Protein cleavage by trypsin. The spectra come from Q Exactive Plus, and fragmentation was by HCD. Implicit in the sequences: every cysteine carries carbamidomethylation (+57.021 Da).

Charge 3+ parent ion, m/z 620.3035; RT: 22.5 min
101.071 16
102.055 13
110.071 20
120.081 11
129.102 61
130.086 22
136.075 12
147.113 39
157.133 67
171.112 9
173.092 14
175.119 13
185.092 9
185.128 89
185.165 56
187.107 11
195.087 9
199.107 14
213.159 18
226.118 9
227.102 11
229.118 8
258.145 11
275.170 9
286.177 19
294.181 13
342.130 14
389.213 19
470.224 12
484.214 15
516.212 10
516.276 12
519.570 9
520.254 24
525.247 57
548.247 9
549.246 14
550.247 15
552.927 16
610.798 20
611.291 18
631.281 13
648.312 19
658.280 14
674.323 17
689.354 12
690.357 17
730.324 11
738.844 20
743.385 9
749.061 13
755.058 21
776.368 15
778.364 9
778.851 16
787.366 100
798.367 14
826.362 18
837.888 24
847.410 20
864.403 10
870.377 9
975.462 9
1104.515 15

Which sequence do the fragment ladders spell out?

The precursor at m/z 620.3035 with charge 3+ has a neutral mass of 1857.889 Da.

y-ion series, C-terminus onward, starting at 19.018 (water plus a proton):
y1 147.113: +128.095 = K
y2 275.170: +128.057 = Q
y3 389.213: +114.043 = N
y4 520.254: +131.041 = M
y5 648.312: +128.058 = Q
y6 776.368: +128.056 = Q
y7 847.410: +71.042 = A
y8 975.462: +128.052 = Q
y9 1104.515: +129.053 = E
Whole peptide (MH+) minus the last y ion: 754.38 = residues left unassigned

b ladder (N-terminus first), start = proton (1.007):
b2 185.128: +184.121 = tentatively A + L/I, order unknown
b3 286.177: +101.049 = T

Across the two ladders, b 286.177 to the complement of y 1104.515: 469.21 = residues left unassigned

So far the sequence reads <184.121>T<469.21>EQAQQMNQK, with masses in place of the unread parts.

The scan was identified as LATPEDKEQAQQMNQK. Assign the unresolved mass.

Gap 184.121 -> LA (184.121)
Gap 469.21 -> PEDK (469.217)
Whole peptide: calculated 1857.889 Da, measured 1857.889.

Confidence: high
Ion assignments: y13++ = 787.366, b2 = 185.128, a2 = 157.133, y1-H2O = 129.102, y13+++ = 525.247, y1 = 147.113, y4 = 520.254, y14++ = 837.888, y1-NH3 = 130.086, y7 = 847.410, y12++ = 738.844, b3 = 286.177, y3 = 389.213, y5 = 648.312, y11++ = 674.323, y13-NH3++ = 778.851, imm(Q) = 101.071, y9 = 1104.515, y6 = 776.368, internal AT = 173.092, internal TP = 199.107, internal PED = 342.130, y5-NH3 = 631.281, imm(E) = 102.055, internal PEDK = 470.224, internal PE = 227.102, y2-NH3 = 258.145, y12-NH3++ = 730.324, y15-H2O++ = 864.403, y8 = 975.462, y2 = 275.170, internal TP-CO = 171.112, y13-H2O++ = 778.364